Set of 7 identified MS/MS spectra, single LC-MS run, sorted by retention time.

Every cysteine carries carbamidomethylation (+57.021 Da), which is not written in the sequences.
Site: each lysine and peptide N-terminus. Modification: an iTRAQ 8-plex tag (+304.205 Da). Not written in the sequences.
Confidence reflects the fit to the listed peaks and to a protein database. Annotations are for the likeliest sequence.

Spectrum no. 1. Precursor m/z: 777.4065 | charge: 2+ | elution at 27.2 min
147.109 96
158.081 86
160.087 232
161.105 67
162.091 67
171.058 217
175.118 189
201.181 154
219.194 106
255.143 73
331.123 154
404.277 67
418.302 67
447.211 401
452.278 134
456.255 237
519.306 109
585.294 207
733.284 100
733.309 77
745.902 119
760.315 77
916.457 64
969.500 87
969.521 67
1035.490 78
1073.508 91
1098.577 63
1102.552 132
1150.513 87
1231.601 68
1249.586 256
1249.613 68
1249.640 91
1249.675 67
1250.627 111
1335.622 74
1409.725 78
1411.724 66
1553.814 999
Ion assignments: 175.118 is y1, 456.255 is y4, 585.294 is y5, 1102.552 is y10, 452.278 is b1, 969.521 is b6, 1098.577 is b7, 255.143 is y2-NH3, 1553.814 is precursor
Shortlist:
* FSTLTDEPSPR	probable, 90%
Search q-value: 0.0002
Order taken from the database: S2-D6, P8-P10

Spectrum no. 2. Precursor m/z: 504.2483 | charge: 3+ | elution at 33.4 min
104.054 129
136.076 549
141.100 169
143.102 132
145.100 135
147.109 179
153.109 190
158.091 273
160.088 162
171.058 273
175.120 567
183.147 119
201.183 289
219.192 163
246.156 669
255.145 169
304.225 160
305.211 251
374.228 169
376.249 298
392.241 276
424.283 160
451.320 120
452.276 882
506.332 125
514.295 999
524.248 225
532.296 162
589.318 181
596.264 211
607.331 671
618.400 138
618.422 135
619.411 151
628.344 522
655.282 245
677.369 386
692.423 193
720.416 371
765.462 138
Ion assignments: 175.120 is y1, 246.156 is y2, 524.248 is y4, 655.282 is y5, 452.276 is b1, 158.091 is y1-NH3, 424.283 is a1, 104.054 is immonium M, 136.076 is immonium Y, 305.211 is whole tag
Shortlist:
* FMTTAMYDAR	secure, 99%
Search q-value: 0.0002
Order taken from the database: M2-A5, Y7-D8

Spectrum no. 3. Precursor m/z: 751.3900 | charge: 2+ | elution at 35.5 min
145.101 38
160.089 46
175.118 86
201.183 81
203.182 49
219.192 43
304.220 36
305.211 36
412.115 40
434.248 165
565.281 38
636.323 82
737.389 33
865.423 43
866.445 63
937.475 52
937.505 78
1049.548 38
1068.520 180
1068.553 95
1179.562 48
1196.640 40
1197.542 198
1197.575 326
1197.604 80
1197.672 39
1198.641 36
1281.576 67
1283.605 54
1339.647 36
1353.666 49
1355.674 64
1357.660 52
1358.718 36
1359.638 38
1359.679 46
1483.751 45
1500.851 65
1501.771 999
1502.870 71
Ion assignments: 175.118 is y1, 866.445 is y7, 937.505 is y8, 1068.520 is y9, 434.248 is b1, 565.281 is b2, 636.323 is b3, 737.389 is b4, 865.423 is b5, 1049.548 is b7, 1196.640 is b8, 1501.771 is precursor, 305.211 is whole tag
Shortlist:
* EMATQLAFMR	secure, 99%
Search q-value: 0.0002
Order taken from the database: L6-A7

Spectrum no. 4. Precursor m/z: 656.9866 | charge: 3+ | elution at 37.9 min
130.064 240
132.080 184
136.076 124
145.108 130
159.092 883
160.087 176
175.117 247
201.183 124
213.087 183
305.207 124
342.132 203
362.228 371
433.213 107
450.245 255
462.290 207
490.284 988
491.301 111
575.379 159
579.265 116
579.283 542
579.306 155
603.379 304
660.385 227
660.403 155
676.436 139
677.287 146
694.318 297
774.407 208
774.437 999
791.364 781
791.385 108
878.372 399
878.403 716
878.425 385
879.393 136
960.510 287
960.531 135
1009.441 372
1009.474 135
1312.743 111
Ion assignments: 175.117 is y1, 450.245 is y3, 579.283 is y4, 694.318 is y5, 791.364 is y6, 878.403 is y7, 1009.441 is y8, 362.228 is b1, 490.284 is b2, 603.379 is b3, 660.403 is b4, 774.437 is b5, 960.531 is b6, 433.213 is y3-NH3, 677.287 is y5-NH3, 462.290 is a2, 575.379 is a3, 213.087 is int(PD), 159.092 is immonium W
Shortlist:
* GQLGNWMSPDEFQR	secure, 99%
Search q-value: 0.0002
Order taken from the database: F12-Q13

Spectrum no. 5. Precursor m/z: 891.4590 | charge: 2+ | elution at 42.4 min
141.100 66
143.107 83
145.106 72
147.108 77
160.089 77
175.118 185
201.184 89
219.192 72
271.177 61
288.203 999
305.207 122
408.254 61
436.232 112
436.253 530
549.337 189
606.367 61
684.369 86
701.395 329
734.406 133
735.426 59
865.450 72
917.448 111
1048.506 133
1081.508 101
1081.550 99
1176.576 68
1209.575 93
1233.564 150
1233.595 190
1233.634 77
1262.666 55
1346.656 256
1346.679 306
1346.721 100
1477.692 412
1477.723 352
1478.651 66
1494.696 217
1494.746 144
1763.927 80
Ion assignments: 175.118 is y1, 288.203 is y2, 701.395 is y6, 1048.506 is y9, 1176.576 is y10, 1233.595 is y11, 1346.679 is y12, 436.253 is b1, 549.337 is b2, 606.367 is b3, 734.406 is b4, 865.450 is b5, 1081.550 is b7, 1209.575 is b8, 1494.746 is b11, 271.177 is y2-NH3, 684.369 is y6-NH3, 1477.692 is b11-NH3, 408.254 is a1
Shortlist:
* MLGQMTDQVADLR	secure, 99%
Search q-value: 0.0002
Order taken from the database: T6-D7, V9-D11

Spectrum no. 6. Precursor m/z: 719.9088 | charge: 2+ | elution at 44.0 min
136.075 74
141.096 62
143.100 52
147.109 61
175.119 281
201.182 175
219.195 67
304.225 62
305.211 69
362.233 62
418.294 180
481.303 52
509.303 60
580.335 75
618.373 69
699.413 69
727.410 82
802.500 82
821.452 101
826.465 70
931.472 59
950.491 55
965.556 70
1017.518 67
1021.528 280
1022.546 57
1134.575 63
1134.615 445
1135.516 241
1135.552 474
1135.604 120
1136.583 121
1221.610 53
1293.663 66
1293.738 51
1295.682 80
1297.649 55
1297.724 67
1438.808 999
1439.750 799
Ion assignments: 175.119 is y1, 821.452 is y7, 950.491 is y8, 1021.528 is y9, 418.294 is b1, 618.373 is b3, 802.500 is b5, 965.556 is b6, 1438.808 is precursor, 136.075 is immonium Y, 305.211 is whole tag
Shortlist:
* LAEALYIADR	secure, 99%
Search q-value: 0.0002
Order taken from the database: A4-L5, I7-D9

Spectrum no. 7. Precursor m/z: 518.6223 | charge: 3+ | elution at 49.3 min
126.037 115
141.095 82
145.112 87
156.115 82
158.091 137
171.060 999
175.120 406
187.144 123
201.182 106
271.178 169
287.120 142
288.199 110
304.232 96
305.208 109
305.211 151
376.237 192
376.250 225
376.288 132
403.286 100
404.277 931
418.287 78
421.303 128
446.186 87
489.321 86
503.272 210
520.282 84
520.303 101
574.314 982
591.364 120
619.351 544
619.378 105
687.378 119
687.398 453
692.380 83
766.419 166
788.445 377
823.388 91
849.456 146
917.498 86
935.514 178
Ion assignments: 175.120 is y1, 288.199 is y2, 692.380 is y5, 376.250 is b1, 158.091 is y1-NH3, 271.178 is y2-NH3, 305.211 is whole tag
Shortlist:
* AILEMEQFIR	probable, 90%
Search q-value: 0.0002
Order taken from the database: I2-M5, E6-F8

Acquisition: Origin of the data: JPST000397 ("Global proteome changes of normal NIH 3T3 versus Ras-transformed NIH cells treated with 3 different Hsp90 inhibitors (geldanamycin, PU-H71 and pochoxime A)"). Sample: Mus musculus. Conditions of this sample: material: cultured fibroblast cells; time: 24 h treatment; medium: DMEM with 10% fetal bovine serum; mixed in run: normal NIH-3T3 and Ras-transformed NIH-3T3 cells treated with vehicle (DMSO), geldanamycin, PU-H71 or pochoxime A. Peptides were generated by digestion with trypsin. Which instrument? TripleTOF 5600.